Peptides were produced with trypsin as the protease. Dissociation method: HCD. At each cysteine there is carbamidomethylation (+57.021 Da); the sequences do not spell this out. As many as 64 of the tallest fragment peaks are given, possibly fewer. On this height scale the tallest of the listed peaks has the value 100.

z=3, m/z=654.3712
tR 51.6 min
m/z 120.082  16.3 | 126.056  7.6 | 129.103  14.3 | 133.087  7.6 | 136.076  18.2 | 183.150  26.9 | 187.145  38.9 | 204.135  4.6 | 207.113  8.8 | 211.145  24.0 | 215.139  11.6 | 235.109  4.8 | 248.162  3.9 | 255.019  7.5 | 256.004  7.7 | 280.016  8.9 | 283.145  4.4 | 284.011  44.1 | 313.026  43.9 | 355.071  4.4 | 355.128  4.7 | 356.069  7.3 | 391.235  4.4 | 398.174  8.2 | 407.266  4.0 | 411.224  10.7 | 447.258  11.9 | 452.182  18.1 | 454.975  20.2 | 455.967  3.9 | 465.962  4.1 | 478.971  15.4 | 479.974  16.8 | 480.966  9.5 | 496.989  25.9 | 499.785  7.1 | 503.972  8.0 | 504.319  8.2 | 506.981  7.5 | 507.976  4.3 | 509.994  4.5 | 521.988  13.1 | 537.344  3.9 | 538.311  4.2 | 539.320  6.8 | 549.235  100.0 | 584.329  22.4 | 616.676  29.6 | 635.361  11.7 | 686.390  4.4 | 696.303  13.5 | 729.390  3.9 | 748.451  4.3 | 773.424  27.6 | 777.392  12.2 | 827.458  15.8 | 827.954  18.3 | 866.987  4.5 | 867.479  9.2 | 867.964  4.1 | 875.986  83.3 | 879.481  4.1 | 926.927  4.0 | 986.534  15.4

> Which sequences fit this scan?
IPPPVIMVQNVSFKYTK (99%)

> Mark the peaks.
875.986 = y15 2+; 616.676 = y16 3+; 773.424 = y6; 183.150 = a2; 211.145 = b2; 584.329 = y15 3+; 827.954 = y14 2+ 13C; 136.076 = immonium Y; 120.082 = immonium F; 827.458 = y14 2+; 986.534 = y8; 129.103 = y1-H2O; 635.361 = int. PPPVIM; 411.224 = y3; 867.479 = y15-NH3 2+; 504.319 = b5; 539.320 = y4; 866.987 = y15-H2O 2+; 391.235 = int. PPPV; 686.390 = y5; 748.451 = b7; 538.311 = int. PPVIM; 407.266 = int. PPVI; 729.390 = y12 2+; 248.162 = y2